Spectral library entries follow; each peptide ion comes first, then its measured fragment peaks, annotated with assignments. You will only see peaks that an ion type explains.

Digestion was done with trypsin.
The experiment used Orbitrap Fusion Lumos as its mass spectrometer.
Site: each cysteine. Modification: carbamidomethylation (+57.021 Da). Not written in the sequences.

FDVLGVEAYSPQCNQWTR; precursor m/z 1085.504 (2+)
101.071 29 immonium Q
120.080 93 immonium F
129.102 60 int. GV-CO
157.097 79 int. GV
175.119 346 y1
185.164 59 int. VL-CO
213.158 59 int. VL
226.119 64 int. PQ
229.117 59 int. VE
235.107 107 a2
263.102 372 b2
270.181 75 int. VLG
276.168 73 y2
286.137 54 int. GVE
328.185 73 int. DVL
357.174 60 int. GVEA
362.173 257 b3
385.207 129 int. DVLG
419.191 94 int. AYSP
462.244 83 y3
504.280 77 a5
514.262 59 b5-H2O
532.276 80 b5
590.296 59 y4
864.380 133 y6
1089.488 999 y8
1176.516 864 y9
1339.584 549 y10
1410.621 551 y11
1521.650 64 y12-H2O
1539.658 507 y12
1695.742 240 y14
Certainty: 99%

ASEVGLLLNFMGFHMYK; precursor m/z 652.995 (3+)
102.055 455 immonium E
110.071 149 immonium H
120.080 294 immonium F
129.102 159 y1-H2O
130.086 82 y1-NH3
131.081 267 a2
141.065 410 b2-H2O
143.118 200 int. GL-CO
147.112 186 y1
159.077 303 b2
171.113 138 int. GL
189.087 87 int. SE-CO
199.071 241 int. SE-H2O
199.180 303 int. LL-CO
217.082 274 int. SE
227.175 141 int. LL
228.134 189 int. LN
269.106 128 int. HM
270.108 999 b3-H2O
270.180 203 int. VGL
284.197 497 int. GLL
286.138 107 int. EVG
288.118 351 b3
310.176 179 y2
341.218 139 int. LLN
342.156 157 int. GFH
373.168 105 int. SEVG
375.203 88 int. LNF
441.218 210 y3
473.192 135 int. MGFH
578.272 448 y4
725.345 151 y5
782.367 817 y6
785.892 79 y13^2
913.404 794 y7
1060.473 877 y8
1174.514 577 y9
1270.574 89 y10-NH3
1287.594 612 y10
Certainty: 99%